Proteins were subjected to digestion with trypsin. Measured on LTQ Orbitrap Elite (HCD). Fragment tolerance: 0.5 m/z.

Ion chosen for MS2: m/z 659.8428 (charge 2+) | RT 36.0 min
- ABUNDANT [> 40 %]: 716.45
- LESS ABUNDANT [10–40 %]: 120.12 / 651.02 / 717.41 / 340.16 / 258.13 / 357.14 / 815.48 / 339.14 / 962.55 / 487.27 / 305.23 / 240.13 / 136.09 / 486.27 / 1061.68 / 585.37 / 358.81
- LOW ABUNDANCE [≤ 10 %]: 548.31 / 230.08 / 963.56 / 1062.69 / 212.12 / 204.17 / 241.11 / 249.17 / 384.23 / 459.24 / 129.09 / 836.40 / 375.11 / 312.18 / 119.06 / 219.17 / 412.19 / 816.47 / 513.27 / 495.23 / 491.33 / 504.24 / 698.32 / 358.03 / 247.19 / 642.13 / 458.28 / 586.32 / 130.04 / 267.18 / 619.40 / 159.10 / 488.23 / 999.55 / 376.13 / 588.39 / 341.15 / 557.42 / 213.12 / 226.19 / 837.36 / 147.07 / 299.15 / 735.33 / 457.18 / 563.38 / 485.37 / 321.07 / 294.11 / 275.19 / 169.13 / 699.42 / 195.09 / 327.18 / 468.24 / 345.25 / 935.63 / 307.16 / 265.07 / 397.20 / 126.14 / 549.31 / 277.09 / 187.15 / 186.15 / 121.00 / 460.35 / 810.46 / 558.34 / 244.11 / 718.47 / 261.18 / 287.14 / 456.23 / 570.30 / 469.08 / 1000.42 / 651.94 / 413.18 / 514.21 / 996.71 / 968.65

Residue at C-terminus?
K, lysine.

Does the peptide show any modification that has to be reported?
No modification to report.

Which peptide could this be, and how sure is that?
QEVFVPAGWTGK, probability 99%

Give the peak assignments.
120.12 [imm(F)] | 129.09 [y1-H2O+] | 147.07 [y1+] | 159.10 [imm(W)] | 186.15 [y2-H2O+] | 187.15 [y2-NH3+] | 204.17 [y2+] | 230.08 [a2+] | 240.13 [b2-H2O+] | 258.13 [b2+] | 305.23 [y3+] | 339.14 [b3-H2O+] | 340.16 [b3-NH3+] | 357.14 [b3+] | 358.03 [b3+ isotope] | 358.81 [y7++] | 486.27 [b4-H2O+] | 487.27 [b4-NH3+] | 488.23 [b4-NH3+ isotope] | 491.33 [y4+] | 504.24 [b4+] | 548.31 [y5+] | 549.31 [y5+ isotope] | 585.37 [b5-H2O+] | 619.40 [y6+] | 651.02 [precursor-H2O++] | 698.32 [y7-H2O+] | 716.45 [y7+] | 717.41 [y7+ isotope] | 810.46 [b8-H2O+] | 815.48 [y8+] | 816.47 [y8+ isotope] | 962.55 [y9+] | 963.56 [y9+ isotope] | 1061.68 [y10+] | 1062.69 [y10+ isotope]

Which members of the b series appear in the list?
b2, b3 and b4.